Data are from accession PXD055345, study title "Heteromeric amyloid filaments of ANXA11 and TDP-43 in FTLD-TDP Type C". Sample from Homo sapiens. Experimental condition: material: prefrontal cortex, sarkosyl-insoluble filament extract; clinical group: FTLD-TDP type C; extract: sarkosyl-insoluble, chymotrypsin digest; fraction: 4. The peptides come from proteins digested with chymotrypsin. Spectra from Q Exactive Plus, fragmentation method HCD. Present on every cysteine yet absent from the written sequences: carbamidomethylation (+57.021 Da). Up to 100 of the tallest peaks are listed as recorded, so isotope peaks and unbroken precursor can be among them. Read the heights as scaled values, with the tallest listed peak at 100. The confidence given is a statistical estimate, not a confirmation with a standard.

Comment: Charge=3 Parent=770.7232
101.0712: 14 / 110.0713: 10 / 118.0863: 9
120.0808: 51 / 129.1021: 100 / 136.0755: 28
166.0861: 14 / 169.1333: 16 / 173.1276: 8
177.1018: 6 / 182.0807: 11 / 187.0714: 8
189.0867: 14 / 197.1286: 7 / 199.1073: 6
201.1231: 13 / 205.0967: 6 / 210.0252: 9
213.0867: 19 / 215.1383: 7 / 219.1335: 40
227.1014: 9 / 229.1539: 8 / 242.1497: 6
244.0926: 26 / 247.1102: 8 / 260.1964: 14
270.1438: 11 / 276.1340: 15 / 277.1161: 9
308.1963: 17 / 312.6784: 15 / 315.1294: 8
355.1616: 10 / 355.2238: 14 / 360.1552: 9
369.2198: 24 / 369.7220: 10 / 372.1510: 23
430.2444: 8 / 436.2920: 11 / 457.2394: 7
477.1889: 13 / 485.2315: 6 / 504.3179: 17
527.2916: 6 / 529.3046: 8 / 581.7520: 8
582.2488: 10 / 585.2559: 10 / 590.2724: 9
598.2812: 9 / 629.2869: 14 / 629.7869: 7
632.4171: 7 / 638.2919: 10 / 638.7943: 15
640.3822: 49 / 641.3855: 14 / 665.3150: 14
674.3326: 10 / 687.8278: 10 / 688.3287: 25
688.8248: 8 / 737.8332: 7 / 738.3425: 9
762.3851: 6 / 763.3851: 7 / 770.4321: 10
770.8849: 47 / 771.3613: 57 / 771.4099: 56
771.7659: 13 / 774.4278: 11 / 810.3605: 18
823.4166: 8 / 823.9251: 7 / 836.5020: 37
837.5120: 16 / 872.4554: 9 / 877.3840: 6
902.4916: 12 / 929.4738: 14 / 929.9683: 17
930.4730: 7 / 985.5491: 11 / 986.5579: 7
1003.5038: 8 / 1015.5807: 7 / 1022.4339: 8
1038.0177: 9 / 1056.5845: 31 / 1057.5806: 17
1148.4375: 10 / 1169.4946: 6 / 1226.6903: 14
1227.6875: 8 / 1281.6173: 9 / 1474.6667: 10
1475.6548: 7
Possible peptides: {"GFKPPIPVPEQKDPDPDFSTV": "99%"}
PTMs: none
Monoisotopic mass: 2309.1580 Da
Explained intensity: 32%
Bonds covered: 11 of 20
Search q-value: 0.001
Source protein: Glucose 1,6-bisphosphate synthase (PGM2L1, Q6PCE3)
Precursor neutral mass: 2309.148 Da
Residues the ladder does not order: G1-F2, K3-P4, P9-D13, P14-D15, P16-D17, F18-S19
Assignments: 118.0863 (y1) | 219.1335 (y2) | 665.3150 (y6) | 877.3840 (y8) | 1474.6667 (y13) | 737.8332 (y13++) | 205.0967 (b2) | 430.2444 (b4) | 527.2916 (b5) | 640.3822 (b6) | 369.2198 (b7++) | 836.5020 (b8) | 823.4166 (b15++) | 929.4738 (b17++) | 201.1231 (y2-H2O) | 1038.0177 (b19-NH3++) | 177.1018 (a2) | 308.1963 (int PPI) | 355.1616 (int PEQ) | 360.1552 (int PDF) | 436.2920 (int KPPI) | 504.3179 (int PPIPV) | 598.2812 (int PEQKD) | 101.0712 (immonium Q) | 120.0808 (immonium F) | 369.7220 (b7++ isotope) | 641.3855 (b6 isotope) | 823.9251 (b15++ isotope) | 837.5120 (b8 isotope) | 929.9683 (b17++ isotope) | 930.4730 (b17++ 2nd isotope)